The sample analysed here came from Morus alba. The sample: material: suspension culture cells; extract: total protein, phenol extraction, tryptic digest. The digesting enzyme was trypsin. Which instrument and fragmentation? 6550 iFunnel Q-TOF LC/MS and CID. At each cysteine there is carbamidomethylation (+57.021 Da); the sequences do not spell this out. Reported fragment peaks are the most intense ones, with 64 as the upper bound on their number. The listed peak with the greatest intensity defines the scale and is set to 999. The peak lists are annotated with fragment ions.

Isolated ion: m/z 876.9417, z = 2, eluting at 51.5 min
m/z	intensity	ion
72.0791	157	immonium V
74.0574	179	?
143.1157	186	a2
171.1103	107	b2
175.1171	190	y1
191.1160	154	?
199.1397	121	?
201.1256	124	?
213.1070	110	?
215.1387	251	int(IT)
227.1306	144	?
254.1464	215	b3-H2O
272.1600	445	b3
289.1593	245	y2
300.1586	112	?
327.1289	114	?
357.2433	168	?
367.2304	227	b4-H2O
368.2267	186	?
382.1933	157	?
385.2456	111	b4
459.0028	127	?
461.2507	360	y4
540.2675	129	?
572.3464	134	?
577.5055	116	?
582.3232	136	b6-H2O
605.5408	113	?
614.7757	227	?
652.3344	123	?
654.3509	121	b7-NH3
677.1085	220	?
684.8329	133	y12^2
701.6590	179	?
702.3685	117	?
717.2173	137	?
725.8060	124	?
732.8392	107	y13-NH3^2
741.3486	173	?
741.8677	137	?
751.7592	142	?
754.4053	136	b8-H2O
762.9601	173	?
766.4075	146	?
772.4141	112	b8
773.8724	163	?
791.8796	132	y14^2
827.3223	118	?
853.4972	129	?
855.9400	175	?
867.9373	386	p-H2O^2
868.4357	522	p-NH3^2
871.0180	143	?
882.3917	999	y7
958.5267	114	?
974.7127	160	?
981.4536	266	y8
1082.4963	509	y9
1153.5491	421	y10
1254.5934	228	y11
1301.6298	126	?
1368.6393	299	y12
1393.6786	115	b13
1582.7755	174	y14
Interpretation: GITINTATVEYETANR (0.99)
Matched intensity: 58%
Bonds covered: 12 of 15
Protein: Elongation factor Tu (L484_001831, W9S434)
Order taken from the database: G1-I2, E10-E12